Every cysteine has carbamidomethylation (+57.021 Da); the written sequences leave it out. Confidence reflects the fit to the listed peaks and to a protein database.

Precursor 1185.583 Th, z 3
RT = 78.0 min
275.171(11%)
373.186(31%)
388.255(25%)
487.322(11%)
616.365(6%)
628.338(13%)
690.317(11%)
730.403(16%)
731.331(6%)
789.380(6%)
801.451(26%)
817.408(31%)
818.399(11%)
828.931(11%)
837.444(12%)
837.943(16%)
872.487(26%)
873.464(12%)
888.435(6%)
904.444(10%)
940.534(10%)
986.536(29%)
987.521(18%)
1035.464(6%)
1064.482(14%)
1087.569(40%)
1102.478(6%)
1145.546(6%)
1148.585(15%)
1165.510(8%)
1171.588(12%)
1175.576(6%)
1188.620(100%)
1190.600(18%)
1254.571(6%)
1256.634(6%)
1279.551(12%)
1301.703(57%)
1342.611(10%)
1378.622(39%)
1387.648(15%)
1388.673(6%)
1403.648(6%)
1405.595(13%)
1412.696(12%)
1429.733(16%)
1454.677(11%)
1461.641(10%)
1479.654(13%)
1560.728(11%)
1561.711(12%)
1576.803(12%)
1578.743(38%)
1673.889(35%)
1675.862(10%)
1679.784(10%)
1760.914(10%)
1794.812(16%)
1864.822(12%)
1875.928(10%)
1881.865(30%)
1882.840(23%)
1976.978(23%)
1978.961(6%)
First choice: KETSSGNISCTNVTVTDSPFQITTNAANEVLQK, probability 99%
Formula: C148H244N42O57S; Intensity explained: 74%; From protein: Inorganic pyrophosphatase (100120530, A0A7M7Q2M4); Position in protein: 287-319; Taxon: Nasonia vitripennis; Observed mass: 3553.727 Da; Order not shown by the fragments: K1-I8, F20-Q21, Q32-K33
Fragment matches:
275.171(11%) y2+
373.186(31%) PFQ internal
388.255(25%) y3+
487.322(11%) y4+
616.365(6%) y5+
628.338(13%) none
690.317(11%) none
730.403(16%) y6+
731.331(6%) b14-H2O++
789.380(6%) none
801.451(26%) y7+
817.408(31%) b8+
818.399(11%) none
828.931(11%) y15-NH3++
837.444(12%) y15++
837.943(16%) y15++ isotope
872.487(26%) y8+
873.464(12%) none
888.435(6%) none
904.444(10%) b9+
940.534(10%) none
986.536(29%) y9+
987.521(18%) none
1035.464(6%) none
1064.482(14%) b10+
1087.569(40%) y10+
1102.478(6%) none
1145.546(6%) none
1148.585(15%) none
1165.510(8%) b11+
1171.588(12%) y11-NH3+
1175.576(6%) none
1188.620(100%) y11+
1190.600(18%) none
1254.571(6%) none
1256.634(6%) none
1279.551(12%) b12+
1301.703(57%) y12+
1342.611(10%) none
1378.622(39%) b13+
1387.648(15%) none
1388.673(6%) none
1403.648(6%) none
1405.595(13%) none
1412.696(12%) none
1429.733(16%) none
1454.677(11%) none
1461.641(10%) b14-H2O+
1479.654(13%) b14+
1560.728(11%) b15-H2O+
1561.711(12%) b15-NH3+
1576.803(12%) y14+
1578.743(38%) b15+
1673.889(35%) y15+
1675.862(10%) none
1679.784(10%) b16+
1760.914(10%) y16+
1794.812(16%) b17+
1864.822(12%) b18-NH3+
1875.928(10%) y17+
1881.865(30%) b18+
1882.840(23%) none
1976.978(23%) y18+
1978.961(6%) none

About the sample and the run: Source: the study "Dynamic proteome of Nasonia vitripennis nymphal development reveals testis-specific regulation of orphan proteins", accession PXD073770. The sample was prepared from Nasonia vitripennis. Peptides were produced with trypsin as the protease. Measured on Q Exactive HF.